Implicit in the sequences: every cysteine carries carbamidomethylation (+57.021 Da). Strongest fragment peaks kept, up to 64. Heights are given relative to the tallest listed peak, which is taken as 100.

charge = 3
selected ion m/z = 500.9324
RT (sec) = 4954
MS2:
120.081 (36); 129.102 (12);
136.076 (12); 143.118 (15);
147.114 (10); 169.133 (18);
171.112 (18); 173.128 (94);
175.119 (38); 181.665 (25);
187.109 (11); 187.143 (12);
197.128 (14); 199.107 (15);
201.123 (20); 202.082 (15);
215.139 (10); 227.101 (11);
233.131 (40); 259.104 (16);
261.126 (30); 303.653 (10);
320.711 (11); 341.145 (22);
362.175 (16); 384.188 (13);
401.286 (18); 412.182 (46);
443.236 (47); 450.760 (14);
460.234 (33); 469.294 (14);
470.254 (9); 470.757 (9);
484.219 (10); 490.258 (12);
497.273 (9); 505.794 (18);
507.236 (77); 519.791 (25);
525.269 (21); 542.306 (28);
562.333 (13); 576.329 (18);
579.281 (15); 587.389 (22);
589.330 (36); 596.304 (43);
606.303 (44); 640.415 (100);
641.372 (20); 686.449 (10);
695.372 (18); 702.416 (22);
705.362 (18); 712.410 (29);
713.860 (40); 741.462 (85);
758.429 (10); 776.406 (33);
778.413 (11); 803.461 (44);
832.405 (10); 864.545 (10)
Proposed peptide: SIPENAIAVVGM[Oxidation]AGR
Match confidence: fairly confident
Monoisotopic mass: 1499.7766 Da
Precursor mass error: -0.8 ppm
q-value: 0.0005
Source protein: Phenolphthiocerol/phthiocerol polyketide synthase subunit E (ppsE, P9WQE1)
Position in protein: 2-16
Measured neutral mass: 1499.775 Da
Order taken from the database: S1-I2, P3-I7, G11-G14
Annotation: 173.128 a2, 175.119 y1, 201.123 b2, 303.653 y6^2, 341.145 internal PEN, 412.182 internal PENA, 443.236 y5-CH4SO, 507.236 y5, 525.269 internal PENAI, 542.306 y6-CH4SO, 596.304 internal PENAIA, 606.303 y6, 641.372 y7-CH4SO, 705.362 y7, 712.410 y8-CH4SO, 776.406 y8, 778.413 b8-H2O
Likely also present: M[Oxidation]ITPAALLR (2+, m/z 501.29): 261.126 b2, 362.175 b3, 401.286 y3, 640.415 y6, 741.462 y7

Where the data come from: Sample organism: Mycobacterium tuberculosis H37Rv. Enzyme used for proteolysis: trypsin. Acquisition instrument: Orbitrap Eclipse.